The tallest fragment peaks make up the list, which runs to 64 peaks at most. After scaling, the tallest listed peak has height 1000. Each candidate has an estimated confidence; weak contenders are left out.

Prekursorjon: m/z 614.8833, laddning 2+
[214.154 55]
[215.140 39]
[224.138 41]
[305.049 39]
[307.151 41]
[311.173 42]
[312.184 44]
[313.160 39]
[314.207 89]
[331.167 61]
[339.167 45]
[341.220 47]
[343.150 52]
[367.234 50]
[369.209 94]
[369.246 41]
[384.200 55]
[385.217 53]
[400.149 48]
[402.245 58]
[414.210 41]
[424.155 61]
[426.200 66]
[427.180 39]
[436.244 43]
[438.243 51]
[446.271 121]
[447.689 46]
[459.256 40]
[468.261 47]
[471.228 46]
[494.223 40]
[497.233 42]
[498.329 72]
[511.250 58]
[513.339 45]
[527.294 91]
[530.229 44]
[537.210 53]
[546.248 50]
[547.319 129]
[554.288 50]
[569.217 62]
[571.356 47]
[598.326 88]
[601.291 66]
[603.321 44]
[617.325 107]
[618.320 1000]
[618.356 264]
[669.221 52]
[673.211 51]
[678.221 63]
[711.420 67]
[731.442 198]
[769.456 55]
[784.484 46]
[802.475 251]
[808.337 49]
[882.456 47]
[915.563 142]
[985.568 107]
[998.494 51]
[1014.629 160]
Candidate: TLVLALATGNKK, 0.99
PTMs: none
Chemical formula: C55H101N15O16
Error: -2.5 ppm
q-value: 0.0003
Neutral mass: 1227.752 Da
Order taken from the database: T1-L2, G9-K12
Fragment annotation: 446.271 is y4, 547.319 is y5, 618.356 is y6, 731.442 is y7, 802.475 is y8, 915.563 is y9, 1014.629 is y10, 215.140 is b2, 314.207 is b3, 498.329 is b5

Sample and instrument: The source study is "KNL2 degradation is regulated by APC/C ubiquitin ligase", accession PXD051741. organism=Arabidopsis thaliana. Sample conditions: extract: IgG bead affinity purification, in-gel tryptic digest. Cleaved with trypsin. For these measurements the instrument was maXis.